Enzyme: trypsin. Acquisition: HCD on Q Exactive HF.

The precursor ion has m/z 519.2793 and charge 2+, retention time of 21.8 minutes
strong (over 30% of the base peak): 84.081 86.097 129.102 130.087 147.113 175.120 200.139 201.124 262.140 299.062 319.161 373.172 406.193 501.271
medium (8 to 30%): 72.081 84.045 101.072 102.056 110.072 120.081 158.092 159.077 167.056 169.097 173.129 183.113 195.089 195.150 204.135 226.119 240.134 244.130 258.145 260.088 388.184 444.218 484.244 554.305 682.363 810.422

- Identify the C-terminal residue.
  Arginine (R)

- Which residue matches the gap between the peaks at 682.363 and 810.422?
  The gap comes to 128.059. The residue that fits is glutamine (Q), residue mass 128.059.

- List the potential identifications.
  NLQQHIER
How sure: 99%

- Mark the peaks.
  84.05 -> immonium E-H2O | 86.10 -> immonium L/I | 101.07 -> immonium Q | 102.06 -> immonium E | 110.07 -> immonium H | 158.09 -> y1-NH3+ | 175.12 -> y1+ | 200.14 -> a2+ | 554.31 -> y4+ | 682.36 -> y5+ | 810.42 -> y6+

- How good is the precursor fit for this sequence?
  Referenced to the computed m/z of 519.2780, the error is +2.6 ppm.

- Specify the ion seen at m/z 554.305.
  At m/z 554.305: y4+, corresponding to the last 4 residues (HIER), charge 1+.

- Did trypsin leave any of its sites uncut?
  No site was missed.

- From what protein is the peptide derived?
  Lon protease homolog, mitochondrial (lonp-1, O44952, Caenorhabditis elegans), residues 701 to 708.